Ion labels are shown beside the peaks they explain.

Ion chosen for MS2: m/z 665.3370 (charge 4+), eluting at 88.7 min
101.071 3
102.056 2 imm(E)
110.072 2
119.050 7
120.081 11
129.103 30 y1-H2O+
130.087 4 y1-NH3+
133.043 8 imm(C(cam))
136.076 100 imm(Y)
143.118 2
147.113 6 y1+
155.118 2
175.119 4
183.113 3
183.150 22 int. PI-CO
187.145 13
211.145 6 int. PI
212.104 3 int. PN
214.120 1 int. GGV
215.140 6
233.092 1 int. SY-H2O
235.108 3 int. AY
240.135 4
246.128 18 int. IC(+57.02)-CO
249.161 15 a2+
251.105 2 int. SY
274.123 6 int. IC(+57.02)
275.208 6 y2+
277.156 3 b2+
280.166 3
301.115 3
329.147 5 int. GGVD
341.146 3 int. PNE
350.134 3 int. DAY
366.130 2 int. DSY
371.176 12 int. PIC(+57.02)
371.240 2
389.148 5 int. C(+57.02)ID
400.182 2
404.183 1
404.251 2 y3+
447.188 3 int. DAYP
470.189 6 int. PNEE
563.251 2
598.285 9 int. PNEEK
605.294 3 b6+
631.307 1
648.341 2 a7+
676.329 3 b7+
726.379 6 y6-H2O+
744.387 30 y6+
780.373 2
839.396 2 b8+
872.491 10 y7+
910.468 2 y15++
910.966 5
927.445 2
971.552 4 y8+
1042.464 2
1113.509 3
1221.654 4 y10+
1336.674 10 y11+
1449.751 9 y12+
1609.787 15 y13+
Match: YLGGVDAYPIC(+57.02)IDSYVKPNEEKK
Assignment confidence: secure, 99%
Modified residues: carbamidomethylation on C11
Elemental formula: C120H184N28O38S
Calculated mass: 2657.3047 Da
Intensity explained: 82%
Cleavages seen: 14 of 22
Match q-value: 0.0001
Stretches of unproven order: Y1-L2, G3-D6, P9-I10, S14-Y15, P18-E20

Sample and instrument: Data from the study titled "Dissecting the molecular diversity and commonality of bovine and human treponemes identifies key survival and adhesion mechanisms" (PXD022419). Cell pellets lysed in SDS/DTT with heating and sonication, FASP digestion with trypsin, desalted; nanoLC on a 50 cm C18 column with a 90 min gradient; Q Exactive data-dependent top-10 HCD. The sample: organism: Treponema sp. T19; material: cell pellet. Proteins were digested with trypsin. Instrument used: Q Exactive.